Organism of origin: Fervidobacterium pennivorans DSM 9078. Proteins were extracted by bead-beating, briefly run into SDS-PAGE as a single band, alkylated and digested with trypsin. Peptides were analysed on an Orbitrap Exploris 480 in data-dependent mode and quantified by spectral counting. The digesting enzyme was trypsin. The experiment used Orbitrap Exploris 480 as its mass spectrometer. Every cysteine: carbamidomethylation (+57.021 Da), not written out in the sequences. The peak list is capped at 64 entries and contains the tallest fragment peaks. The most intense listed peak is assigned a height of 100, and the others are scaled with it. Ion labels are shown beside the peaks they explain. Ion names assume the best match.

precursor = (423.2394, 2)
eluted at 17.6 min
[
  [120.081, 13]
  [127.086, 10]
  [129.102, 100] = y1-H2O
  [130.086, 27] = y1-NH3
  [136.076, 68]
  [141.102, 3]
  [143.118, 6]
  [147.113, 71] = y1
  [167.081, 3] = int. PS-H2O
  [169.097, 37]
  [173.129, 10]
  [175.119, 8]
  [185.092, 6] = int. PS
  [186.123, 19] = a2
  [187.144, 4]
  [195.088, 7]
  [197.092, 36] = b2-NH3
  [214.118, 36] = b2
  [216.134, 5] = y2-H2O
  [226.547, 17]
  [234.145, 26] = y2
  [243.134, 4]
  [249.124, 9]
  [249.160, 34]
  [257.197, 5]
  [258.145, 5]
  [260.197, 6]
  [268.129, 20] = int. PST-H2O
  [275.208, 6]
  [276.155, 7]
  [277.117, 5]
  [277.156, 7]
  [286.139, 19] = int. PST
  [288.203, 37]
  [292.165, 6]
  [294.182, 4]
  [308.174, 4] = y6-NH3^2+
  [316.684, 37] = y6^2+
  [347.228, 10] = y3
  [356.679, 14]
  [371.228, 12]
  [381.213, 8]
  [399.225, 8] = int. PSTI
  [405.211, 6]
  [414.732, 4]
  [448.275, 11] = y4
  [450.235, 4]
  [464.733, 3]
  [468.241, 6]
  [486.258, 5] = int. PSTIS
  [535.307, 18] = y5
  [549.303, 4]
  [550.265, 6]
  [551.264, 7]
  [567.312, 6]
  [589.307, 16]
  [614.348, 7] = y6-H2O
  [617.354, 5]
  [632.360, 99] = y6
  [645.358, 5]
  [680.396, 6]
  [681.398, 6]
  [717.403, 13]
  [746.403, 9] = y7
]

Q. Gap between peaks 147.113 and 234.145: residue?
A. Taking the difference yields 87.032, in agreement with serine (S), residue mass 87.032.

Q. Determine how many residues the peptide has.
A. 8 residues long.

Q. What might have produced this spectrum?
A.
1) VNPSTISK | confident